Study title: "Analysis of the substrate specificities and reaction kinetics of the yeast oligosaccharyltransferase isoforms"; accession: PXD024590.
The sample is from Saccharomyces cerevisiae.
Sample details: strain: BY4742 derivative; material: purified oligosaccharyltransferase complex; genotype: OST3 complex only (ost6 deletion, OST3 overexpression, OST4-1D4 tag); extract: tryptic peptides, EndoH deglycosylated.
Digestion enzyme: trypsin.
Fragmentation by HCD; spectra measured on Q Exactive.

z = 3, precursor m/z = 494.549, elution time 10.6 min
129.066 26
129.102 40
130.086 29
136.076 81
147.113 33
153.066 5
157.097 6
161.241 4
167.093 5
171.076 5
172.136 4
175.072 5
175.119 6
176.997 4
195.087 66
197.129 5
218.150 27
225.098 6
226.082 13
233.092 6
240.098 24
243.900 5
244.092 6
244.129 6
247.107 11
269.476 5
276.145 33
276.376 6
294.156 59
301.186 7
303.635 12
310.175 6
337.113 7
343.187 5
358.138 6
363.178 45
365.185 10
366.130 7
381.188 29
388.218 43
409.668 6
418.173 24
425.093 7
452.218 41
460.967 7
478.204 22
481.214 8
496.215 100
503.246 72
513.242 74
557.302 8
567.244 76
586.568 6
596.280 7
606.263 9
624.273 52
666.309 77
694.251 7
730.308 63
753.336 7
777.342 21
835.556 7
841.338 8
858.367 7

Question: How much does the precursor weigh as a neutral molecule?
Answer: 1480.625 Da; that is (m/z − 1.00728) times 3.

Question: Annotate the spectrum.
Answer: 147.113 [y(1)+ +K]; 218.150 [y(2)+ +A]; 365.185 [y(3)+ +M(+15.99)]; 452.218 [y(4)+ +S]; 567.244 [y(5)+ +D]; 730.308 [y(6)+ +Y]; 858.367 [y(7)+ +Q]; 195.087 [b(2)+ +HG]; 294.156 [b(3)+ +V]; 381.188 [b(4)+ +S]; 496.215 [b(5)+ +D]; 624.273 [b(6)+ +Q]; 129.102 [y(1)-H2O+]; 130.086 [y(1)-NH3+]; 301.186 [y(3)-CH4SO+]; 388.218 [y(4)-CH4SO+]; 503.246 [y(5)-CH4SO+]; 666.309 [y(6)-CH4SO+]; 841.338 [y(7)-NH3+]; 276.145 [b(3)-H2O+]; 363.178 [b(4)-H2O+]; 478.204 [b(5)-H2O+]; 606.263 [b(6)-H2O+]; 303.635 [b(6)-H2O++]; 167.093 [a(2)+]; 596.280 [a(6)+]; 157.097 [internal GV]; 244.092 [internal DQ]; 244.129 [internal GVS]; 366.130 [internal YDS]; 136.076 [immonium Y]

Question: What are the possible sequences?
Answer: HGVSDQQYDSM(+15.99)AK
Confidence: confident

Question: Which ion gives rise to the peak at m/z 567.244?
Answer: The annotation at m/z 567.244 is y(5)+, which stands for the last 5 residues (DSMAK), charge 1+.

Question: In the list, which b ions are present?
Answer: b2, b3, b4, b5 and b6.

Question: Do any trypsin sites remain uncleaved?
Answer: No missed sites.

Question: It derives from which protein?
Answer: Protein SOK2 (SOK2, P53438), residues 364 to 376.